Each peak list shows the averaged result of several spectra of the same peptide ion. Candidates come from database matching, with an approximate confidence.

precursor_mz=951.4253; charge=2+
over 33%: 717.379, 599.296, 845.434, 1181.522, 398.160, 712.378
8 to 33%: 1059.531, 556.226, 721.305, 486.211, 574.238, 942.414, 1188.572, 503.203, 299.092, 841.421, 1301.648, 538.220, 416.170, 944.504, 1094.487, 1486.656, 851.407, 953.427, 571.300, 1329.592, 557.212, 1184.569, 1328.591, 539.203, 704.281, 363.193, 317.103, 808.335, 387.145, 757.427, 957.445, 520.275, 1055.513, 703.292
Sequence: DNSVSAFSDQTTEEIMK, 0.99
PTMs: none | Elemental formula: C78H124N20O33S | Share of listed intensity explained: 45% | Backbone bonds with an ion: 8 of 16 | Order not shown by the fragments: D1-S3, D9-Q10, T11-E13, E14-K17
Explained peaks: b3-H2O+ (299.092), b3+ (317.103), b4-H2O+ (398.160), b4+ (416.170), b5+ (503.203), y4+ (520.275), b6-H2O+ (556.226), b6-NH3+ (557.212), b6+ (574.238), b7-H2O+ (703.292), b7-NH3+ (704.281), b7+ (721.305), b8+ (808.335), y7+ (851.407), precursor-H2O++ (942.414), y9+ (1094.487), y10+ (1181.522), y11+ (1328.591), y11+ isotope (1329.592), y13+ (1486.656)

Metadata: Sample source (organism): Zea mays. Fragmentation by CID.